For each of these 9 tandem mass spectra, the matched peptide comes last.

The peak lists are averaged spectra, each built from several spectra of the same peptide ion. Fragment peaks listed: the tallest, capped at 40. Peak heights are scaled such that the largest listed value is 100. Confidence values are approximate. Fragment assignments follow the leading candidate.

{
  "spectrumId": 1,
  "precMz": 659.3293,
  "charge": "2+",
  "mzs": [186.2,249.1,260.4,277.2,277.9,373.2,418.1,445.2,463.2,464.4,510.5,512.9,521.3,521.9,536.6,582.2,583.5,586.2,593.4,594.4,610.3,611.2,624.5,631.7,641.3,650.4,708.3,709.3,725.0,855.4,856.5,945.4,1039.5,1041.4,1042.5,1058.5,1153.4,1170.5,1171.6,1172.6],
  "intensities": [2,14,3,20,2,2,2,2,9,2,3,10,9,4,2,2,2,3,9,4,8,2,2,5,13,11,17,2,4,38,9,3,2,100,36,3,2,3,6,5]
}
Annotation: 260.4: y(2) +LK, 536.6: y(4) +YL, 593.4: y(5) +G, 708.3: y(6) +D, 855.4: y(7) +F, 1041.4: y(8) +W, 521.3: y(8)++, 1170.5: y(9) +E, 277.2: b(2) +FE, 463.2: b(3) +W, 610.3: b(4) +F, 945.4: b(7) +DGY, 1058.5: b(8) +L, 1171.6: b(9) +L, 445.2: b(3)-H2O, 249.1: a(2), 582.2: a(4), 650.4: p-H2O++, 464.4: b(3) isotope, 594.4: y(5) isotope, 611.2: b(4) isotope, 709.3: y(6) isotope, 856.5: y(7) isotope, 1042.5: y(8) isotope, 1172.6: b(9) isotope
Assignment: FEWFDGYLLK
Probability correct: 99%
Other candidates: none in contention
Mods: none | Monoisotopic mass: 1316.6441 Da | Bonds covered: 9 of 9 | Residues the ladder does not order: none

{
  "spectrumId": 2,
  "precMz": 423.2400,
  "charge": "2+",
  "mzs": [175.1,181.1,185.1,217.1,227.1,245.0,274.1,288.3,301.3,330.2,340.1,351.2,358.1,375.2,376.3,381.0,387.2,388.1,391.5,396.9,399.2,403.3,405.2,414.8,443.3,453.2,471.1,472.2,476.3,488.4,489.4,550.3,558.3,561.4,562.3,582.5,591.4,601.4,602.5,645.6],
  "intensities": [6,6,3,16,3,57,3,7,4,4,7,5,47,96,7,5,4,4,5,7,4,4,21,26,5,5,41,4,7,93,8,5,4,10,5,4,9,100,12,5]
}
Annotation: 175.1: y(1) +R, 288.3: y(2) +L, 375.2: y(3) +S, 488.4: y(4) +I, 601.4: y(5) +L, 245.0: b(2) +DE, 358.1: b(3) +L, 471.1: b(4) +I, 558.3: b(5) +S, 227.1: b(2)-H2O, 340.1: b(3)-H2O, 453.2: b(4)-H2O, 217.1: a(2), 330.2: a(3), 376.3: y(3) isotope, 472.2: b(4) isotope, 489.4: y(4) isotope, 602.5: y(5) isotope
Assignment: DELISLR
Probability correct: 99%
Other candidates: none in contention
Mods: none | Monoisotopic mass: 844.4654 Da | Bonds covered: 5 of 6 | Residues the ladder does not order: D1-E2

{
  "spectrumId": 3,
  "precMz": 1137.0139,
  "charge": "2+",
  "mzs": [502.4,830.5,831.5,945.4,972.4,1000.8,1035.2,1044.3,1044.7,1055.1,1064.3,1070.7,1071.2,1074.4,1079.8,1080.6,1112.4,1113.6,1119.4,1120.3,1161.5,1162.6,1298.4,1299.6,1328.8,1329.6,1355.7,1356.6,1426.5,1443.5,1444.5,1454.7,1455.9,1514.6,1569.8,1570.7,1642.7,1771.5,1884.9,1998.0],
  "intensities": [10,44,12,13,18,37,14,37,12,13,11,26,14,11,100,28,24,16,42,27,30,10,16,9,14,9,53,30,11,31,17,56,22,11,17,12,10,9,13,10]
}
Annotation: 502.4: y(4), 830.5: y(7) +AQE, 945.4: y(8) +D, 1074.4: y(9) +E, 1161.5: y(10) +S, 1298.4: y(11) +H, 1355.7: y(12) +G, 1454.7: y(13) +V, 1569.8: y(14) +D, 972.4: y(17)++ +PFE, 1000.8: y(18)++ +G, 1044.3: y(19)++ +S, 1079.8: y(20)++ +A, 1112.4: b(11), 1443.5: b(14) +SED, 1514.6: b(15) +A, 1642.7: b(16) +Q, 1771.5: b(17) +E, 1884.9: b(18) +L, 1998.0: b(19) +L, 1035.2: y(19)-H2O++, 1070.7: y(20)-H2O++, 831.5: y(7) isotope, 1113.6: b(11) isotope, 1162.6: y(10) isotope, 1299.6: y(11) isotope, 1356.6: y(12) isotope, 1444.5: b(14) isotope, 1570.7: y(14) isotope
Assignment: DASGPFEDVGHSEDAQELLEK
Probability correct: 99%
Other candidates: none in contention
Mods: none | Monoisotopic mass: 2272.0131 Da | Bonds covered: 17 of 20 | Residues the ladder does not order: P5-E7, E20-K21

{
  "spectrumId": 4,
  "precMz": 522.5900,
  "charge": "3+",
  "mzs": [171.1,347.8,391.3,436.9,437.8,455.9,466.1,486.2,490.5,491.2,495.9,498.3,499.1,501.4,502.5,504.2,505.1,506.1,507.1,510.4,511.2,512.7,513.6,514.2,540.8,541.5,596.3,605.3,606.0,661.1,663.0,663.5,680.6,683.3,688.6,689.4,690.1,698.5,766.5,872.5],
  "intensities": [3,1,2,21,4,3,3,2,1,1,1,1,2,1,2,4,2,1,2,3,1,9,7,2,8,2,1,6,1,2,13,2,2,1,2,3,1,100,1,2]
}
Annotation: 391.3: y(7)++, 455.9: y(8)++ +E, 540.8: y(10)++ +GL, 605.3: y(11)++ +E, 663.0: y(12)++ +D, 698.5: y(13)++ +A, 466.1: y(13)+++, 499.1: y(14)+++ +V, 171.1: b(2) +AV, 486.2: b(5) +ADE, 436.9: b(9)++, 689.4: y(13)-H2O++, 512.7: y(9)++ or b(11)-H2O++
Assignment: AVADEGLESGIHPDR
Probability correct: 99%
Other candidates: none in contention
Mods: none | Monoisotopic mass: 1564.7481 Da | Bonds covered: 8 of 14 | Residues the ladder does not order: G6-L7, G10-R15

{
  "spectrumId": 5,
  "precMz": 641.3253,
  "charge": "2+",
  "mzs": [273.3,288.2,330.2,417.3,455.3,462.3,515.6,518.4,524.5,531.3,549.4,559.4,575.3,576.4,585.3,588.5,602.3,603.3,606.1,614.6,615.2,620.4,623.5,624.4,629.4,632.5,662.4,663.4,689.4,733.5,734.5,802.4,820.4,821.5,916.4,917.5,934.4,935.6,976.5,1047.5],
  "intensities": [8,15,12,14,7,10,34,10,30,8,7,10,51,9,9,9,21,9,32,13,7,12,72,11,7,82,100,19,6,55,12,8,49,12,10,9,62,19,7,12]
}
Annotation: 288.2: y(2) +IR, 417.3: y(3) +E, 518.4: y(4) +T, 575.3: y(5) +G, 662.4: y(6) +S, 733.5: y(7) +A, 820.4: y(8) +S, 934.4: y(9) +N, 1047.5: y(10) +I, 524.5: y(10)++, 462.3: b(4), 549.4: b(5) +S, 620.4: b(6) +A, 802.4: y(8)-H2O, 916.4: y(9)-H2O, 330.2: b(3)-H2O, 531.3: b(5)-H2O, 602.3: b(6)-H2O, 689.4: b(7)-H2O, 976.5: b(10)-H2O, 632.5: p-H2O++, 576.4: y(5) isotope, 663.4: y(6) isotope, 734.5: y(7) isotope, 821.5: y(8) isotope, 935.6: y(9) isotope
Assignment: FSINSASGTEIR
Probability correct: 99%
Other candidates: none in contention
Mods: none | Monoisotopic mass: 1280.6361 Da | Bonds covered: 9 of 11 | Residues the ladder does not order: F1-S2, I11-R12

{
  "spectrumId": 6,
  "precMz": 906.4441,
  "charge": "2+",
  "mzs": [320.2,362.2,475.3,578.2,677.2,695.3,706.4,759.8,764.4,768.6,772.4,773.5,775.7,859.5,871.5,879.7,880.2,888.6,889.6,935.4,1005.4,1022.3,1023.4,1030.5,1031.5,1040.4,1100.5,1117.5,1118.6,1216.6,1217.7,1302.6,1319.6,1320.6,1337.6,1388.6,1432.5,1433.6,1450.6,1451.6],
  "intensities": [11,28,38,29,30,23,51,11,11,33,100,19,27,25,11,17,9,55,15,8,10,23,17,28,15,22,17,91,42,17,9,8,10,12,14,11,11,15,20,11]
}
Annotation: 362.2: y(3) +TNK, 475.3: y(4) +I, 772.4: y(7) +PSI, 859.5: y(8) +S, 1030.5: y(10) +NG, 1117.5: y(11) +S, 1216.6: y(12) +V, 1388.6: y(14) +GD, 768.6: y(15)++ +F, 695.3: b(6), 1040.4: b(10), 1337.6: b(13) +PSI, 1450.6: b(14) +I, 1100.5: y(11)-NH3, 578.2: b(5)-H2O, 677.2: b(6)-H2O, 764.4: b(7)-H2O, 935.4: b(9)-H2O, 1022.3: b(10)-H2O, 1319.6: b(13)-H2O, 1320.6: b(13)-NH3, 1433.6: b(14)-NH3, 773.5: y(7) isotope, 1031.5: y(10) isotope, 1118.6: y(11) isotope, 1217.7: y(12) isotope, 1451.6: b(14) isotope
Assignment: EFFGDVSNGSPSIITNK
Probability correct: 99%
Other candidates: none in contention
Mods: none | Monoisotopic mass: 1810.8737 Da | Bonds covered: 9 of 16 | Residues the ladder does not order: E1-F2, G4-D5, N8-G9, P11-I13, T15-K17

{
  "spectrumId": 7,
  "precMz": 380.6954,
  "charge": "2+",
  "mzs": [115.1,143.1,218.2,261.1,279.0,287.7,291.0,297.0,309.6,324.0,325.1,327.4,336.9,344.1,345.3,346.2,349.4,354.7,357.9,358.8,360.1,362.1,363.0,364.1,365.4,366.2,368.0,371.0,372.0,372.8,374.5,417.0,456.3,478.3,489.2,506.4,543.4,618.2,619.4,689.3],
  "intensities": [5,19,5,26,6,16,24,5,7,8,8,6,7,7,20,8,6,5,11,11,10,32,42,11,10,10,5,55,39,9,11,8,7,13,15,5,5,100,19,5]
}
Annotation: 218.2: y(2) +AK, 360.1: y(4) +AA, 489.2: y(5) +E, 618.2: y(6) +E, 309.6: y(6)++, 689.3: y(7) +A, 345.3: y(7)++, 143.1: b(2) +AA, 115.1: a(2)
Assignment: AAEEAAAK
Probability correct: 98%
Other candidates: none in contention
Mods: none | Monoisotopic mass: 759.3763 Da | Bonds covered: 5 of 7 | Residues the ladder does not order: A7-K8

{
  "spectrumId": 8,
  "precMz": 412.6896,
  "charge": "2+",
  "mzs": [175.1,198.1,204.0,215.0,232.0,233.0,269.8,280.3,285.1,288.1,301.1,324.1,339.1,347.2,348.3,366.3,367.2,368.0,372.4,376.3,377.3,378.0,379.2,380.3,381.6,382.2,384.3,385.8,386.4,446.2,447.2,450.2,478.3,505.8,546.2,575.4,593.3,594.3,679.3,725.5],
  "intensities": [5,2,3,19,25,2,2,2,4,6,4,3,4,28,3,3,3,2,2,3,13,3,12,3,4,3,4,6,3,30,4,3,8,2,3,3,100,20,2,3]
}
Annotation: 175.1: y(1) +R, 347.2: y(3) +GD, 446.2: y(4) +V, 593.3: y(5) +F, 377.3: y(6)++ +C[+57.0215], 232.0: b(2) +AC[+57.0215], 379.2: b(3) +F, 478.3: b(4) +V, 204.0: a(2), 450.2: a(4), 215.0: b(2)-NH3 or y(4)-H2O++, 380.3: b(3) isotope, 447.2: y(4) isotope, 594.3: y(5) isotope
Assignment: AC[+57.0215]FVGDR
Probability correct: 99%
Other candidates: none in contention
Mods: carbamidomethylation on C2 | Monoisotopic mass: 823.3647 Da | Bonds covered: 5 of 6 | Residues the ladder does not order: G5-D6

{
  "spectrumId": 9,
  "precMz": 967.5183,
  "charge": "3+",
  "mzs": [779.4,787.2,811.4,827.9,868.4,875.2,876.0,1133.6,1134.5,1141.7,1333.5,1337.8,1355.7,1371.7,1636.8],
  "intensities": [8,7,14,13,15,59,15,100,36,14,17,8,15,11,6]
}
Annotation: 779.4: y(6), 1133.6: y(9) +PAW, 1333.5: y(11) +SI, 811.4: b(8), 868.4: b(9) +G, 1141.7: b(12) +SVS, 1355.7: b(14) +DV, 827.9: b(17)++ +VIS, 1337.8: b(14)-H2O, 1636.8: b(17)-H2O, 875.2: b(18)-H2O++, 1134.5: y(9) isotope
Assignment: AIAEAELIGSVSDVVISIPAWFTDIQR
Probability correct: 90%
Other candidates: none in contention
Mods: none | Monoisotopic mass: 2899.5331 Da | Bonds covered: 8 of 26 | Residues the ladder does not order: A1-I8, S10-S12, D13-V14, V15-I16, P19-W21, F22-R27

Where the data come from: Organism of origin: Schizosaccharomyces pombe. Tandem mass spectra were obtained by CID. Fragment masses are of low resolution, good to about 0.5 m/z.